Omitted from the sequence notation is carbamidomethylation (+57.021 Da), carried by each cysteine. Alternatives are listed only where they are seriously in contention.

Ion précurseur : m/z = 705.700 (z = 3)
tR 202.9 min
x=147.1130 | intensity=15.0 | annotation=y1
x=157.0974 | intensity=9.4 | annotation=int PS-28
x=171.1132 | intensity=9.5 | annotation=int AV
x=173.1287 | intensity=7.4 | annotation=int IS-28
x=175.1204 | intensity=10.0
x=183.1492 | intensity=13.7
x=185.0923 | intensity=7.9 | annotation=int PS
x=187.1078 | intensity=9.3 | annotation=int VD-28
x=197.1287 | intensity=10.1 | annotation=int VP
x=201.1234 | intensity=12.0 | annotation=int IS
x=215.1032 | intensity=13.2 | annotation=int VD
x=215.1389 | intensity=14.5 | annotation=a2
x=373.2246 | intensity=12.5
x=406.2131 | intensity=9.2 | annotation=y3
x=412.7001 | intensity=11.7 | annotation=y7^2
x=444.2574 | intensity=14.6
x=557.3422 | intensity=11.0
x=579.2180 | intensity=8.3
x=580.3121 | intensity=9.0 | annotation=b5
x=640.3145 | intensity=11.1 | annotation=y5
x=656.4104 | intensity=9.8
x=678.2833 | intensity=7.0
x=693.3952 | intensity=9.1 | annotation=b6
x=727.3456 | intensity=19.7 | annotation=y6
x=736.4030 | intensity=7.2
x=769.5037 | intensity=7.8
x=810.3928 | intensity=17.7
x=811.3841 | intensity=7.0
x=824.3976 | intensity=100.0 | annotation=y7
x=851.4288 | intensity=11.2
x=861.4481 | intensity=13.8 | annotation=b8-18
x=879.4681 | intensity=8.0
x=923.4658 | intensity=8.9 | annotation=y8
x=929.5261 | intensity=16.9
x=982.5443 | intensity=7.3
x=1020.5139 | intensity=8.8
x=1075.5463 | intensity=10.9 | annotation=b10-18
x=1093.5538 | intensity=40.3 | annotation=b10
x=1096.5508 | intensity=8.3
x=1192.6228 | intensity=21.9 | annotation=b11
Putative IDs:
- EISLHLN[Deamidated]AVDVVPSSFCVK (prob. 99%)
Modifications: deamidation on N7 | Formula: C94H151N23O30S | Calculated mass: 2114.0718 Da | Matched intensity: 67% | Bond coverage: 9 of 18 | Source protein: NACHT, LRR and PYD domains-containing protein 2 (NLRP2, Q9NX02) | Position in protein: 627-645 | Protein's organism: Homo sapiens | Measured neutral mass: 2114.078 Da | Order taken from the database: E1-H5, N7-D10, S15-F16, C17-V18

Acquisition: Sample source (organism): Homo sapiens. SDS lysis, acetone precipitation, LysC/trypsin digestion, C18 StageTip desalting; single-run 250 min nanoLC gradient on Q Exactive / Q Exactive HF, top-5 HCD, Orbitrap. The sample: material: cell line; strain: COV318. The protease used was trypsin. The technique used to fragment the peptides was HCD.